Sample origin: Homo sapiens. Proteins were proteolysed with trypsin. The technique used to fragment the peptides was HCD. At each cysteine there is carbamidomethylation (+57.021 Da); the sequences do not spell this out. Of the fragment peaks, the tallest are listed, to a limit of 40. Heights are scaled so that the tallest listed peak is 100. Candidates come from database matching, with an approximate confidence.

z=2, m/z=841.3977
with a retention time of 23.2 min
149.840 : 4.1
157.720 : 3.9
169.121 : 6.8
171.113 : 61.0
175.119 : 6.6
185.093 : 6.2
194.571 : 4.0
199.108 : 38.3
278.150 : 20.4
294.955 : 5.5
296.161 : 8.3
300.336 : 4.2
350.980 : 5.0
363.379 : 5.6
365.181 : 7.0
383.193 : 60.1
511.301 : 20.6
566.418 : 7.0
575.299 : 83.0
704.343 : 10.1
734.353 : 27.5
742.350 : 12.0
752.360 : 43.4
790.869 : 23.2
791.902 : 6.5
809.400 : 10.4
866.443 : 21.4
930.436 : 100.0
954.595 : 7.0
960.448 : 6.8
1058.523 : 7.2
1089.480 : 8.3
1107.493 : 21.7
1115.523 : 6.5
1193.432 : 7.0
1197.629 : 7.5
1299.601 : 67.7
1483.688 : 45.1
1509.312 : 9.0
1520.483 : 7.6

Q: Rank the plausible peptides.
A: TPPSPSGQPEEPGM(+15.99)VR (prob. 0.99)

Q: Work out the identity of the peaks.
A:
| m/z | ion |
|---|---|
| 930.436 | y8 |
| 575.299 | y5 |
| 1299.601 | y12 |
| 171.113 | a2 |
| 383.193 | b4 |
| 1483.688 | y14 |
| 752.360 | b8 |
| 199.108 | b2 |
| 734.353 | b8-H2O |
| 790.869 | y15++ |
| 1107.493 | b11 |
| 866.443 | y8-CH4SO |
| 511.301 | y5-CH4SO |
| 278.150 | b3-H2O |
| 742.350 | y14++ |
| 809.400 | precursor-CH4SO++ |
| 704.343 | y6 |
| 1089.480 | b11-H2O |
| 296.161 | b3 |
| 365.181 | b4-H2O |
| 960.448 | b10-H2O |
| 175.119 | y1 |
| 1115.523 | y10 |
| 185.093 | internal PS |

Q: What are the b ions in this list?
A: b2, b3, b4, b8 and b11.

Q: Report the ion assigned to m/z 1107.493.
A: At m/z 1107.493: b11, corresponding to the first 11 residues (TPPSPSGQPEE), charge 1+.

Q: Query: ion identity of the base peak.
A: Peak m/z 930.436 -> y8: the last 8 residues (PEEPGMVR), charge 1+.

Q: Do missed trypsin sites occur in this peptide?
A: Missed sites: 0.